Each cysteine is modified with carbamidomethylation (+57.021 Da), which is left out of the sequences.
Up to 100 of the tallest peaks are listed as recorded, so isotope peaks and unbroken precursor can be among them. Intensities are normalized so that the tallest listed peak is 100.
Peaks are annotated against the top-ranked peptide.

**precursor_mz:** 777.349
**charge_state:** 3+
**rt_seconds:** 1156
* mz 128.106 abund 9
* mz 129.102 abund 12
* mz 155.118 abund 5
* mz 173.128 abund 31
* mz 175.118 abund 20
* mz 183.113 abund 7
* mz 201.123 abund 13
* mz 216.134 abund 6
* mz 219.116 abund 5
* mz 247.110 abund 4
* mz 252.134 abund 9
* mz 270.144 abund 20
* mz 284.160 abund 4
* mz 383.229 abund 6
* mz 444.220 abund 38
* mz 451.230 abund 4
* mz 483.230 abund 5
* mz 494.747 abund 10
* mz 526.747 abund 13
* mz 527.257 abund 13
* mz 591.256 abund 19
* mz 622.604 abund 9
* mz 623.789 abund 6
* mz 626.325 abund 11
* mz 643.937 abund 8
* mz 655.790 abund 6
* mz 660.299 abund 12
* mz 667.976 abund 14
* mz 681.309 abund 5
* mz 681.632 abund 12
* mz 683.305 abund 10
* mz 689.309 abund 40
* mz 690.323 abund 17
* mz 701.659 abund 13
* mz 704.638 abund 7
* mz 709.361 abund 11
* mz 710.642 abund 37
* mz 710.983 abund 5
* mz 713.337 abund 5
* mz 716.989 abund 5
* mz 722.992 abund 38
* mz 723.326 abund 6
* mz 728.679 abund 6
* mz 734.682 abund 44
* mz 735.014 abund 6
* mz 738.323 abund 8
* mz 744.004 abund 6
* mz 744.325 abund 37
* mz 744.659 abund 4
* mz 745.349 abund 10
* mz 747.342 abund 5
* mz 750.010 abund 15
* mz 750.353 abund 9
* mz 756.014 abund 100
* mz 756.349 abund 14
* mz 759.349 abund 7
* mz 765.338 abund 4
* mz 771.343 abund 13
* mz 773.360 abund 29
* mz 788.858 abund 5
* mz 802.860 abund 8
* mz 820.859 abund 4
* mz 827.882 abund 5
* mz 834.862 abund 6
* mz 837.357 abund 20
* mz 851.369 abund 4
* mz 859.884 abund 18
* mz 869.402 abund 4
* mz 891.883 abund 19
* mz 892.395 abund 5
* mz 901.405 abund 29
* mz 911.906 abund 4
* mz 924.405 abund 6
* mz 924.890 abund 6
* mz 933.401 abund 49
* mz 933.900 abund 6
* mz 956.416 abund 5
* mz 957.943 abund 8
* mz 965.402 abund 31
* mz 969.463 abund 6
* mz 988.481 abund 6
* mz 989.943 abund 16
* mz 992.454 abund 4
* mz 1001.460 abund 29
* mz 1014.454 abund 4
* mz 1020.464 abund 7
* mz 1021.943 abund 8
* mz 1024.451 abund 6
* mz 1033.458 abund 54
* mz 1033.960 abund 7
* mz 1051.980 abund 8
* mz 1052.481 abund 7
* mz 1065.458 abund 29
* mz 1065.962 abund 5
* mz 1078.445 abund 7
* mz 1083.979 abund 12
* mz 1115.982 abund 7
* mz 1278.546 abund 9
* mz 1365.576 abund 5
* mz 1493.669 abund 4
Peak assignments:
mz,ion
173.128,a2
175.118,y1
183.113,b2-H2O
201.123,b2
270.144,b3-H2O
383.229,b4-H2O
444.220,y4
483.230,y8++
526.747,y9++
655.790,y11++
681.632,y17+++
710.642,y18+++
710.983,y18+++ isotope
744.325,y19+++
744.659,y19+++ isotope
747.342,b13++
756.014,p-CH4SO+++
756.349,p-CH4SO+++ isotope
771.343,p-H2O+++
834.862,y14++
837.357,y7
891.883,y15++
933.401,y16-CH4SO++
933.900,y16-CH4SO++ isotope
965.402,y16++
989.943,y17-CH4SO++
1020.464,b9
1021.943,y17++
1033.458,y18-CH4SO++
1033.960,y18-CH4SO++ isotope
1065.458,y18++
1065.962,y18++ isotope
1083.979,y19-CH4SO++
1115.982,y19++
1278.546,b11
1365.576,b12
1493.669,b13
Top candidate: VTSIM[Oxidation]NDKDEESKMVM[Dioxidation]PGDR 0.50; alternatively VTSIM[Oxidation]NDKDEESKM[Dioxidation]VMPGDR 0.40
The fragments leave the site open.
Precursor neutral mass: 2329.025 Da

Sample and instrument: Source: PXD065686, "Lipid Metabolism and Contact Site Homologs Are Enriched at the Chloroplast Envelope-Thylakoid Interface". Sample organism: Lathyrus oleraceus. Experimental condition: material: chloroplast membrane fraction; extract: sucrose gradient membrane fraction, in-gel tryptic digest. Proteolysis: trypsin. The measurements were made on Orbitrap Eclipse.